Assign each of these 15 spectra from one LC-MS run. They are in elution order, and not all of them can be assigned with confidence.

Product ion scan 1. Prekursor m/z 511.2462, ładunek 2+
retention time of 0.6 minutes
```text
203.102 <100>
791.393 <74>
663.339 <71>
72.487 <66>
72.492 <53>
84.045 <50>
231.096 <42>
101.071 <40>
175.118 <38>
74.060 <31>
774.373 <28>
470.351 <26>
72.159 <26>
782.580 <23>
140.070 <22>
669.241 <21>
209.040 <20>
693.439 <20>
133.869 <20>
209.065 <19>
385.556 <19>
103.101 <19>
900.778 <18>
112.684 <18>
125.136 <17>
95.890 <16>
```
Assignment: TEQSNTSVR - 0.70
Identified fragments: 203.10 [a2]; 791.39 [y7]; 663.34 [y6]; 84.05 [E-H2O immonium]; 231.10 [b2]; 101.07 [Q immonium]; 175.12 [y1]; 74.06 [a1]; 774.37 [y7-NH3]

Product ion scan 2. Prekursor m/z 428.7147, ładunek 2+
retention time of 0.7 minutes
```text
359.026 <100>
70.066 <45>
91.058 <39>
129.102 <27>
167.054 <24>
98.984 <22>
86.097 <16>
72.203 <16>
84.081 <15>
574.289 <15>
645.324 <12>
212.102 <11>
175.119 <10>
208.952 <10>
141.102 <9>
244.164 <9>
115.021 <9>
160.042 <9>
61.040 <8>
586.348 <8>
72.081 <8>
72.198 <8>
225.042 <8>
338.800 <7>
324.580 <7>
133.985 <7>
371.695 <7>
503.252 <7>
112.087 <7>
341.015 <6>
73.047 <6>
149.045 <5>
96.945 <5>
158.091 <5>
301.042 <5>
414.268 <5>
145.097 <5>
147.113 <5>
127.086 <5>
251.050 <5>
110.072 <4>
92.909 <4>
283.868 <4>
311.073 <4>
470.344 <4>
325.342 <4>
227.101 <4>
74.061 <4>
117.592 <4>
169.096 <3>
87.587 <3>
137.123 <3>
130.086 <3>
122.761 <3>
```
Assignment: GGPAAEQAR - 0.85
Theoretical neutral mass: 855.4199 Da | Error: -5.9 ppm | Cleavages seen: 5 of 8 | Species: Nitrospira moscoviensis
Identified fragments: 70.07 [P immonium]; 574.29 [y5]; 645.32 [y6]; 212.10 [b3]; 175.12 [y1]; 371.70 [y7 2+]; 503.25 [y4]; 112.09 [R-NH3 immonium]; 158.09 [y1-NH3]

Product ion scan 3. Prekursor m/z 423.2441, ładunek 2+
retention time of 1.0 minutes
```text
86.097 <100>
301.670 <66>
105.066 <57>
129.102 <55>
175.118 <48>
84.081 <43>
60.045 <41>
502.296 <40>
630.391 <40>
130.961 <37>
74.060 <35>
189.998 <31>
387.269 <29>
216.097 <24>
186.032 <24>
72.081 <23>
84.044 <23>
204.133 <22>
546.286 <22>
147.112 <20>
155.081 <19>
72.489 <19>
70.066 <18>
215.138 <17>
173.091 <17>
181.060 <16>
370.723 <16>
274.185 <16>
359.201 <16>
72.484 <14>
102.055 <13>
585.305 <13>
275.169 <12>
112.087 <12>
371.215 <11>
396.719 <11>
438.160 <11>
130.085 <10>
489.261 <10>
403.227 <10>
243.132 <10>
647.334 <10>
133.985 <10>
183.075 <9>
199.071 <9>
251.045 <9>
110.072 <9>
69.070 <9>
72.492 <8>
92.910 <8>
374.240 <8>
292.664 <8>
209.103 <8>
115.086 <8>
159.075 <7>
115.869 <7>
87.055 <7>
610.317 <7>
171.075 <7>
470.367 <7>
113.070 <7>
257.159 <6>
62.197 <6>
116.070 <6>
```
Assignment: SQKDLVR - 0.85
Theoretical neutral mass: 844.4767 Da | Error: -3.6 ppm | Cleavages seen: 5 of 6 | Species: Nitrospira moscoviensis
Identified fragments: 86.10 [L/I immonium]; 175.12 [y1]; 84.08 [K-NH3 immonium]; 60.05 [a1]; 502.30 [y4]; 630.39 [y5]; 387.27 [y3]; 216.10 [b2]; 72.08 [V immonium]; 84.04 [Q-NH3 immonium]; 370.72 [y6-H2O 2+]; 274.19 [y2]; 112.09 [R-NH3 immonium]; 371.22 [y6-NH3 2+]; 199.07 [b2-NH3]; 257.16 [y2-NH3]

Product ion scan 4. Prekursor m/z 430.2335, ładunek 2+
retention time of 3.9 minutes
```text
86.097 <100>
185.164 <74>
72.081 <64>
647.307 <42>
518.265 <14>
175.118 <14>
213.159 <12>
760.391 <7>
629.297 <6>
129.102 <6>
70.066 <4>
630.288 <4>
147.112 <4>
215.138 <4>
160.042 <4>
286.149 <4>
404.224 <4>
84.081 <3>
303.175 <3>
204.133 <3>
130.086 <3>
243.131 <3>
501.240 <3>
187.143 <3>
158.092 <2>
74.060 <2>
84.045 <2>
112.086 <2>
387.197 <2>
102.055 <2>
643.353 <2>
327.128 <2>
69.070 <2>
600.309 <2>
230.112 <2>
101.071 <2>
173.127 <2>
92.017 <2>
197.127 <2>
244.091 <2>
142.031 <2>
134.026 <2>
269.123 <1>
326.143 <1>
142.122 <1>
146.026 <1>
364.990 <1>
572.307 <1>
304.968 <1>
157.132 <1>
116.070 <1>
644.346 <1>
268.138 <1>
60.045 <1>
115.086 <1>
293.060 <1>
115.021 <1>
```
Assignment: VIENTQR - 0.95
Theoretical neutral mass: 858.4559 Da | Error: -4.0 ppm | Cleavages seen: 6 of 6 | Species: Nitrospira moscoviensis
Identified fragments: 86.10 [L/I immonium]; 185.16 [a2]; 72.08 [V immonium]; 647.31 [y5]; 518.27 [y4]; 175.12 [y1]; 213.16 [b2]; 760.39 [y6]; 629.30 [y5-H2O]; 215.14 [IE-CO internal]; 286.15 [y2-NH3]; 404.22 [y3]; 303.18 [y2]; 243.13 [IE internal]; 501.24 [y4-NH3]; 158.09 [y1-NH3]; 74.06 [T immonium]; 84.05 [E-H2O immonium]; 112.09 [R-NH3 immonium]; 387.20 [y3-NH3]; 102.06 [E immonium]; 230.11 [TQ internal]; 101.07 [Q immonium]; 244.09 [EN internal]

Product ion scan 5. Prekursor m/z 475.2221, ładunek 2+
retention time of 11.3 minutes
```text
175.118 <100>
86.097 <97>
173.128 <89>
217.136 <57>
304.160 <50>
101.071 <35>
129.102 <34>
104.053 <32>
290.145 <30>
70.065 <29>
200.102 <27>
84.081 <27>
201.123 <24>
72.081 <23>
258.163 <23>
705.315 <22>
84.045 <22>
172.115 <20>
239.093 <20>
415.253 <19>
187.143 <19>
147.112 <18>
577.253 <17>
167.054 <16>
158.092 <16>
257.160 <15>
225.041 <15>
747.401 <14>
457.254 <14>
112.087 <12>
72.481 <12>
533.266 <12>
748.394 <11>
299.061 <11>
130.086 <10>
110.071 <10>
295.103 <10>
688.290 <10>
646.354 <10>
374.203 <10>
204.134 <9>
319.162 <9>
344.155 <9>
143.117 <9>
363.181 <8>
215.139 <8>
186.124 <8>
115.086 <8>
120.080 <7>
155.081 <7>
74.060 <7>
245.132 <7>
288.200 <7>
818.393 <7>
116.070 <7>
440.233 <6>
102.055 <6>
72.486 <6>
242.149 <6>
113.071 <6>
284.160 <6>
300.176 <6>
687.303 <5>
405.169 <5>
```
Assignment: MLQSADER - 0.85
Theoretical neutral mass: 948.4335 Da | Error: -4.0 ppm | Cleavages seen: 5 of 7 | Species: Nitrospira moscoviensis
Identified fragments: 175.12 [y1]; 86.10 [L/I immonium]; 217.14 [a2]; 304.16 [y2]; 101.07 [Q immonium]; 104.05 [M immonium]; 705.32 [y6]; 84.05 [E-H2O immonium]; 577.25 [y5]; 158.09 [y1-NH3]; 112.09 [R-NH3 immonium]; 688.29 [y6-NH3]; 344.16 [y6-H2O 2+]; 245.13 [b2]; 818.39 [y7]; 102.06 [E immonium]; 687.30 [y6-H2O]
Likely co-fragmented peptide: SITLKDDR, 2+, precursor 474.26. Ions: 201.12 [b2]; 290.15 [y2]; 405.17 [y3]; 415.25 [b4]; 533.27 [y4]; 747.40 [y6]

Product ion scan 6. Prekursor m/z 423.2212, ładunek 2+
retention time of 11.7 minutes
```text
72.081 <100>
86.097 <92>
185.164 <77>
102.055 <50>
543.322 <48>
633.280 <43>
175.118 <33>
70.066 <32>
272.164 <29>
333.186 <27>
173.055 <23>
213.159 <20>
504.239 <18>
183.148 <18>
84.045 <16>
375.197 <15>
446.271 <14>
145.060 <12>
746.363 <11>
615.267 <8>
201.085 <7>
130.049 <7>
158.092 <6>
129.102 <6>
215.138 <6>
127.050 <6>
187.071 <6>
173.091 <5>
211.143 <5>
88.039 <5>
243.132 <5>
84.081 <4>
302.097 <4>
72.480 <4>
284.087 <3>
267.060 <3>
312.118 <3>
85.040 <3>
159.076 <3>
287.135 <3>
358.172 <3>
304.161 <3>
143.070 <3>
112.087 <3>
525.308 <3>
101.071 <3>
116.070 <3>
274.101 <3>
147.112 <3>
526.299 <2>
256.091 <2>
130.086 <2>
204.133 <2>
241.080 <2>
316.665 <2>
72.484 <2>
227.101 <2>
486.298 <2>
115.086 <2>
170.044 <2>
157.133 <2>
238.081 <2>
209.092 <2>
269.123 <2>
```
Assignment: VLEEAER - 0.95
Theoretical neutral mass: 844.4290 Da | Error: -1.4 ppm | Cleavages seen: 6 of 6 | Species: Nitrospira moscoviensis
Identified fragments: 72.08 [V immonium]; 86.10 [L/I immonium]; 185.16 [a2]; 102.06 [E immonium]; 633.28 [y5]; 175.12 [y1]; 213.16 [b2]; 504.24 [y4]; 84.05 [E-H2O immonium]; 375.20 [y3]; 746.36 [y6]; 615.27 [y5-H2O]; 201.09 [EA internal]; 158.09 [y1-NH3]; 215.14 [LE-CO internal]; 173.09 [EA-CO internal]; 243.13 [LE internal]; 287.14 [y2-NH3]; 358.17 [y3-NH3]; 304.16 [y2]; 112.09 [R-NH3 immonium]

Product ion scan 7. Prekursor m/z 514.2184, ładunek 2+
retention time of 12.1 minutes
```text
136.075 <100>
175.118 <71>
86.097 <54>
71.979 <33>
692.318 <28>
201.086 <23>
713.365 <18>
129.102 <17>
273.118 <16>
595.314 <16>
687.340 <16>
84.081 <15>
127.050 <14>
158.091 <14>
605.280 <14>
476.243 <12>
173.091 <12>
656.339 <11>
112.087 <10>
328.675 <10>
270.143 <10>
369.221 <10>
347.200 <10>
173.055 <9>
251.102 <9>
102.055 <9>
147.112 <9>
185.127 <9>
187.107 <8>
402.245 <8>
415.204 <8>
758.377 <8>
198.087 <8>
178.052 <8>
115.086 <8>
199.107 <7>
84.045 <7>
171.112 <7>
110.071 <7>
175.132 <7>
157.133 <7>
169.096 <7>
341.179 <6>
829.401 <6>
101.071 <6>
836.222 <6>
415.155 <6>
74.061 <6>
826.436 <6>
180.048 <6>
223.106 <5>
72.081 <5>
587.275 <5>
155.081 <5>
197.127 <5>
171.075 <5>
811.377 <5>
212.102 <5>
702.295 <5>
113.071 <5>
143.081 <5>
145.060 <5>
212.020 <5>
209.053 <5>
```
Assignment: GDYSEETAR - 0.95
Theoretical neutral mass: 1026.4254 Da | Error: -3.1 ppm | Cleavages seen: 6 of 8 | Species: Nitrospira moscoviensis
Identified fragments: 136.08 [Y immonium]; 175.12 [y1]; 692.32 [y6]; 158.09 [y1-NH3]; 605.28 [y5]; 476.24 [y4]; 112.09 [R-NH3 immonium]; 347.20 [y3]; 173.06 [b2]; 102.06 [E immonium]; 84.05 [E-H2O immonium]; 74.06 [T immonium]; 587.28 [y5-H2O]; 145.06 [a2]

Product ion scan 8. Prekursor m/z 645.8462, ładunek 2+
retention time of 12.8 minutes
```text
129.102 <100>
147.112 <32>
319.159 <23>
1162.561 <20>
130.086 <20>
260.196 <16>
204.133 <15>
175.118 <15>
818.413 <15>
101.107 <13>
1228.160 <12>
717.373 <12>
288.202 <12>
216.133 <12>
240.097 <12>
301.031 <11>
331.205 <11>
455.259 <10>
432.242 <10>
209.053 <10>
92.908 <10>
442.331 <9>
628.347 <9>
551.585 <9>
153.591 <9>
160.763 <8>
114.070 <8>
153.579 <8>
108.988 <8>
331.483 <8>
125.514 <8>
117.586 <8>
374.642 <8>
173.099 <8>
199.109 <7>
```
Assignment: KSASVTEQEALK - 0.90
Theoretical neutral mass: 1289.6827 Da | Error: -3.8 ppm | Cleavages seen: 5 of 11 | Species: Nitrospira moscoviensis
Identified fragments: 129.10 [y1-H2O]; 147.11 [y1]; 130.09 [y1-NH3]; 260.20 [y2]; 818.41 [y7]; 101.11 [a1]; 717.37 [y6]; 216.13 [b2]; 455.26 [b5-H2O]; 199.11 [b2-NH3]

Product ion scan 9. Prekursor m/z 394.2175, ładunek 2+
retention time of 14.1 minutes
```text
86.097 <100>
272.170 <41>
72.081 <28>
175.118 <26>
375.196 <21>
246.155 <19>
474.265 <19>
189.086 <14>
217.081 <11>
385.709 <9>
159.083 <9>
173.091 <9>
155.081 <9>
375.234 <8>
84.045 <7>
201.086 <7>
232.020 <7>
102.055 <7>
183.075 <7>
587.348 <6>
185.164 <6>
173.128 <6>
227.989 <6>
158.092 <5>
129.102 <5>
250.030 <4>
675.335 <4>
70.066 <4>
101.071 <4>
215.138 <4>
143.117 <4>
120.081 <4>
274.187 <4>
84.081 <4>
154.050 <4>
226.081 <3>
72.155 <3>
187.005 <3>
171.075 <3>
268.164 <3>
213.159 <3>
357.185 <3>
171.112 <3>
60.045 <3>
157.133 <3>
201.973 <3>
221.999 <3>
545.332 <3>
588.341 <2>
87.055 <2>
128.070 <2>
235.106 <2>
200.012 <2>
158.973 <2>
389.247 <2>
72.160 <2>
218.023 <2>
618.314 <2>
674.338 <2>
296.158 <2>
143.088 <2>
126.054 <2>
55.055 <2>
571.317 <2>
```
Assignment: EALVEAR - 0.85
Theoretical neutral mass: 786.4236 Da | Error: -4.0 ppm | Cleavages seen: 5 of 6 | Species: Nitrospira moscoviensis
Identified fragments: 86.10 [L/I immonium]; 72.08 [V immonium]; 175.12 [y1]; 375.20 [y3]; 246.16 [y2]; 474.27 [y4]; 173.09 [a2]; 84.05 [E-H2O immonium]; 201.09 [b2]; 102.06 [a1]; 183.08 [b2-H2O]; 587.35 [y5]; 185.16 [LV-CO internal]; 158.09 [y1-NH3]; 213.16 [LV internal]; 357.19 [y3-H2O]; 296.16 [b3-H2O]

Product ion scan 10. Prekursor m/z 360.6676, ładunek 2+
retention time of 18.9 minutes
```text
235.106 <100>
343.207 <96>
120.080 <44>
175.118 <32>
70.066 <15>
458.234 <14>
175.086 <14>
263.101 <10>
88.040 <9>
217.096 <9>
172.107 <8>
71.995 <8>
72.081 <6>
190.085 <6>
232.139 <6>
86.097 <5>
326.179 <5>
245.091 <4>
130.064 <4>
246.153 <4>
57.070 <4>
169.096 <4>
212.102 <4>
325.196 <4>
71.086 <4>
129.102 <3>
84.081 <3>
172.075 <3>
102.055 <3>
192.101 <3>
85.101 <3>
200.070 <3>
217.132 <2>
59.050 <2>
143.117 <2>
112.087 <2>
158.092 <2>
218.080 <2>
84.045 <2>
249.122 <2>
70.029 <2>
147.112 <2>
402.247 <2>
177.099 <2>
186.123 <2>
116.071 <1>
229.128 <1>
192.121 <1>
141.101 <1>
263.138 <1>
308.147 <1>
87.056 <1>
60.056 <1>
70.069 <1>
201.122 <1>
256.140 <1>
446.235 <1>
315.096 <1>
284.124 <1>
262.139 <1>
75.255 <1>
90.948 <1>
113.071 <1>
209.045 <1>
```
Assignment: no reliable match

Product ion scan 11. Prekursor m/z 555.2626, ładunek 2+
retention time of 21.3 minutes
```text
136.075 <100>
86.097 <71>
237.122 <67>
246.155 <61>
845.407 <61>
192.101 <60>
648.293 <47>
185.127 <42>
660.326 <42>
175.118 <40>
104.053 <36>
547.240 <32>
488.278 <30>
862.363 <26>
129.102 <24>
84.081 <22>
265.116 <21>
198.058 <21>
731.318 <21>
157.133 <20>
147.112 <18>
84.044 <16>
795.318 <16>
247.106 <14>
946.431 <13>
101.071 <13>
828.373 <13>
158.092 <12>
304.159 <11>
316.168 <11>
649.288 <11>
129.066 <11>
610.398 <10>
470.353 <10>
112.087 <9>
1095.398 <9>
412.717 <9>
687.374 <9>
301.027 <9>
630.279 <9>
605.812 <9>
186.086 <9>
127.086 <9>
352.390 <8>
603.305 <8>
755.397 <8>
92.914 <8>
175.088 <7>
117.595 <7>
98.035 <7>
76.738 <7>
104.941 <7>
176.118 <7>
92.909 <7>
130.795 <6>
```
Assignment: YTGQGDALER - 0.95
Theoretical neutral mass: 1108.5149 Da | Error: -3.8 ppm | Cleavages seen: 6 of 9 | Species: Nitrospira moscoviensis
Identified fragments: 136.08 [Y immonium]; 86.10 [L/I immonium]; 237.12 [a2]; 845.41 [y8]; 185.13 [AL internal]; 660.33 [y6]; 175.12 [y1]; 488.28 [y4]; 265.12 [b2]; 157.13 [AL-CO internal]; 84.04 [E-H2O immonium]; 247.11 [b2-H2O]; 101.07 [Q immonium]; 828.37 [y8-NH3]; 158.09 [y1-NH3]; 304.16 [y2]; 112.09 [R-NH3 immonium]; 186.09 [GQ internal]; 603.31 [y5]

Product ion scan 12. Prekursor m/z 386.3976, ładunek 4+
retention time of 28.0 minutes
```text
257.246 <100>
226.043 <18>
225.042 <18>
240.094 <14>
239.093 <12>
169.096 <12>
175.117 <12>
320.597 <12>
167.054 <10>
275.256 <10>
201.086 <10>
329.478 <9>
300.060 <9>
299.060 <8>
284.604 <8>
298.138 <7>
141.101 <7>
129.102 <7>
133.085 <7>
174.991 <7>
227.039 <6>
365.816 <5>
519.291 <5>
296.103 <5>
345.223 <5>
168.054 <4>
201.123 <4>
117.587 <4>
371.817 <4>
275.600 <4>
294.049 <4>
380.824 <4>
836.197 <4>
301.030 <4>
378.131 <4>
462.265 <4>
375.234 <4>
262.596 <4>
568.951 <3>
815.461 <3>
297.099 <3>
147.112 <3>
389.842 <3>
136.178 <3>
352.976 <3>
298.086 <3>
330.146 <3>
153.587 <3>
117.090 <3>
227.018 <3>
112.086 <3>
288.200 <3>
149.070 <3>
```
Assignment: no peptide assigned

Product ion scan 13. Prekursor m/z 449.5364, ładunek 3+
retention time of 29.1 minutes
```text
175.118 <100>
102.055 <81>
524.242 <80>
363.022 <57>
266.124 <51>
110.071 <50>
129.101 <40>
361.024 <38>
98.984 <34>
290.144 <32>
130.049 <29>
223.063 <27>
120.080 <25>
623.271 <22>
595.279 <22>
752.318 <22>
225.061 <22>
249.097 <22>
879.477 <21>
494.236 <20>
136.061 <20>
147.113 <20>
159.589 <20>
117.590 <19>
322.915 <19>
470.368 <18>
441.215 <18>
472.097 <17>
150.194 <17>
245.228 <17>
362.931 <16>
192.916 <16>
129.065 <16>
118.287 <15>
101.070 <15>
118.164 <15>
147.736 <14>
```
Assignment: HQLDEEASFDR - 0.98
Theoretical neutral mass: 1345.5899 Da | Error: -1.8 ppm | Cleavages seen: 7 of 10 | Species: Nitrospira moscoviensis
Identified fragments: 175.12 [y1]; 102.06 [E immonium]; 524.24 [y4]; 266.12 [b2]; 110.07 [H immonium]; 290.14 [y2]; 120.08 [F immonium]; 623.27 [b5]; 595.28 [y5]; 752.32 [b6]; 249.10 [b2-NH3]; 494.24 [b4]; 101.07 [Q immonium]

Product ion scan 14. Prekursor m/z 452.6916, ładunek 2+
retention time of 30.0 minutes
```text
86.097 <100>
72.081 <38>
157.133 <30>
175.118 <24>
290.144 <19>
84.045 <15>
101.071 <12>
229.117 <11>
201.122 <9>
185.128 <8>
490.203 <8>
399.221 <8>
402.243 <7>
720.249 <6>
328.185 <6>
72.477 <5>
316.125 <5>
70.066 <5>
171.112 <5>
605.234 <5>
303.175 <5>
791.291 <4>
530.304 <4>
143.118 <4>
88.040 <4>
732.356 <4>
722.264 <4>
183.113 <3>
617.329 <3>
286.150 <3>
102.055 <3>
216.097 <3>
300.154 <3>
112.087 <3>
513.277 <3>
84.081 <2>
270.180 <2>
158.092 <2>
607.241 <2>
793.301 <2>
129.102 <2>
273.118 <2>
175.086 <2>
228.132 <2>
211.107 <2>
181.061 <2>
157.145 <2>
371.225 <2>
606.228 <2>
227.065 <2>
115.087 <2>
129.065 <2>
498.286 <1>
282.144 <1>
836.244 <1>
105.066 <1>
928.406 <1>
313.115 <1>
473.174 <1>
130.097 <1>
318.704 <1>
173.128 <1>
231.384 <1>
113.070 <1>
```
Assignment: unknown

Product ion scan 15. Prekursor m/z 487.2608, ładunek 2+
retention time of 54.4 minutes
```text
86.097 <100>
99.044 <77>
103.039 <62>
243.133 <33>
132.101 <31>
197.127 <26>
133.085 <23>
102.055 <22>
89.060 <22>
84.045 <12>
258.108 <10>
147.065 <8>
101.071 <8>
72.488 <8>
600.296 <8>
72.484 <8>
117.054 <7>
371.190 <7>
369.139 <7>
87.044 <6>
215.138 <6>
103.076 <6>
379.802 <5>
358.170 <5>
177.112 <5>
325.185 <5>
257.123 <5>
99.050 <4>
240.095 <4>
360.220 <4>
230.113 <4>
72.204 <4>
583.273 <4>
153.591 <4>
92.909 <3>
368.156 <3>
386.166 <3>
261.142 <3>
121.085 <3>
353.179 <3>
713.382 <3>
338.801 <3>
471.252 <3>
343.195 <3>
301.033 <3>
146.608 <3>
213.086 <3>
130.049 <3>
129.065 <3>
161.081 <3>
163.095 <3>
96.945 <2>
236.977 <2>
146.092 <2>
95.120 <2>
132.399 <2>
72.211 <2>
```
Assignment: ITQQEIEI - 0.90
Theoretical neutral mass: 972.5128 Da | Error: -5.9 ppm | Cleavages seen: 6 of 7 | Species: Nitrospira moscoviensis
Identified fragments: 86.10 [L/I immonium]; 243.13 [y2-H2O]; 132.10 [y1]; 197.13 [b2-H2O]; 102.06 [E immonium]; 84.05 [E-H2O immonium]; 101.07 [Q immonium]; 600.30 [b5]; 371.19 [QEI internal]; 215.14 [b2]; 358.17 [TQQ internal]; 325.19 [b3-H2O]; 583.27 [b5-NH3]; 368.16 [QQE-H2O internal]; 386.17 [QQE internal]; 261.14 [y2]; 353.18 [QEI-H2O internal]; 713.38 [b6]; 471.25 [b4]; 343.20 [b3]

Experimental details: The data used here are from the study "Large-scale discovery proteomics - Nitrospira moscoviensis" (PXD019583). Sample: Nitrospira moscoviensis. Sample conditions: run type: fraction series; strain: M-1; genome: NZ_CP011801.1; material: cells; medium: NOB mineral salts medium with nitrite; setting: membrane bioreactor, steady state; extract: soluble protein fraction, high pH reversed-phase fractionated; fraction: high pH fraction 1. The proteins underwent trypsin digestion. Instrument of acquisition: Q Exactive.